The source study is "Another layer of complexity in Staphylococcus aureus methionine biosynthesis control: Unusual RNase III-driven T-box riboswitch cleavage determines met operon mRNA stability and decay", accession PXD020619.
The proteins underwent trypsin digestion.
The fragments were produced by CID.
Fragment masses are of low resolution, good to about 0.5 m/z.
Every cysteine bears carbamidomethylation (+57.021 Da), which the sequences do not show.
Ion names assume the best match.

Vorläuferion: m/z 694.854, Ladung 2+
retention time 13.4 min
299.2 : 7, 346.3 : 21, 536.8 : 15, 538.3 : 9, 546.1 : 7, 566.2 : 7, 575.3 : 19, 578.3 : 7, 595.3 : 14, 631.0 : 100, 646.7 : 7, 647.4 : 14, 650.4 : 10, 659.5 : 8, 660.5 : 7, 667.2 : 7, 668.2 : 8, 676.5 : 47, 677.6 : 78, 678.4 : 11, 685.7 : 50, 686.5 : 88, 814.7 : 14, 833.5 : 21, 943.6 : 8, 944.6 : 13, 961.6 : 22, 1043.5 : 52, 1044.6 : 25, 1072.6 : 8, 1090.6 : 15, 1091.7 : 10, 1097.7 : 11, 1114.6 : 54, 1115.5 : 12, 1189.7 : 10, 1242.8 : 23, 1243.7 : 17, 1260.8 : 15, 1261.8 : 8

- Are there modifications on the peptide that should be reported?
  None.

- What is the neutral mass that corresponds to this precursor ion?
  1387.693 Da, which is the difference m/z − 1.00728 multiplied by 2.

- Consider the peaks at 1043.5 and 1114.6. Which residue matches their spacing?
  Subtraction gives 71.1, which matches the residue mass of alanine (A) (71.0).

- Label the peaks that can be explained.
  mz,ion
346.3,y(3)
575.3,y(5)
833.5,y(7)
961.6,y(8)
1090.6,y(9)
546.1,y(9) 2+
1189.7,y(10)
595.3,y(10) 2+
1260.8,y(11)
631.0,y(11) 2+
299.2,b(3)
1043.5,b(9)
1114.6,b(10)
1242.8,b(11)
943.6,y(8)-H2O
944.6,y(8)-NH3
1072.6,y(9)-H2O
536.8,y(9)-H2O 2+
538.3,b(5)-H2O
668.2,b(6)-NH3
1097.7,b(10)-NH3
685.7,parent-H2O 2+
1044.6,b(9) isotope
1091.7,y(9) isotope
1115.5,b(10) isotope
1243.7,b(11) isotope
1261.8,y(11) isotope

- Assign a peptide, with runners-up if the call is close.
  KAVEQEENDAKK
Match confidence: 0.99
Other contenders: none in contention

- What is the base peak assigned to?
  m/z 631.0 = y(11) 2+; the last 11 residues (AVEQEENDAKK), charge 2+.

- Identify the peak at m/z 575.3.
  At m/z 575.3: y(5), corresponding to the last 5 residues (NDAKK), charge 1+.